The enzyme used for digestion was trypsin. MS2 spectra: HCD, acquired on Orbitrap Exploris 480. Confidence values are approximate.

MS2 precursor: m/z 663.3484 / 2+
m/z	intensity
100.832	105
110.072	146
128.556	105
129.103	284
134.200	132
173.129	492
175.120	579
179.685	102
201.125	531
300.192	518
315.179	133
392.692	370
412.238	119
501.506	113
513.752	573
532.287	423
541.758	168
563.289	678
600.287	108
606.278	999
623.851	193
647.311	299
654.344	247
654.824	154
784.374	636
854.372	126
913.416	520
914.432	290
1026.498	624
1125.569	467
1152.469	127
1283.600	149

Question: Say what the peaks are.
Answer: 175.120 y1, 532.287 y4, 647.311 y5, 784.374 y6, 392.692 y6++, 913.416 y7, 1026.498 y8, 513.752 y8++, 1125.569 y9, 563.289 y9++, 201.125 b2, 300.192 b3, 173.129 a2, 654.344 prec-H2O++, 654.824 prec-NH3++, 110.072 immonium H

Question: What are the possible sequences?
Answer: {"SIVLEHDKNDR": 0.99}

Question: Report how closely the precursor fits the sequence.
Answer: +6.6 ppm, based on a calculated m/z of 663.3440.

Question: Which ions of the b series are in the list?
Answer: b2 and b3.

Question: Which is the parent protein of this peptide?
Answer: Cytochrome C biosynthesis protein (C3Y92_19465, A0A4P6I5E7, Solidesulfovibrio carbinolicus), residues 162 to 172.

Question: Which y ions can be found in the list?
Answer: y1, y4, y5, y6, y7, y8 and y9.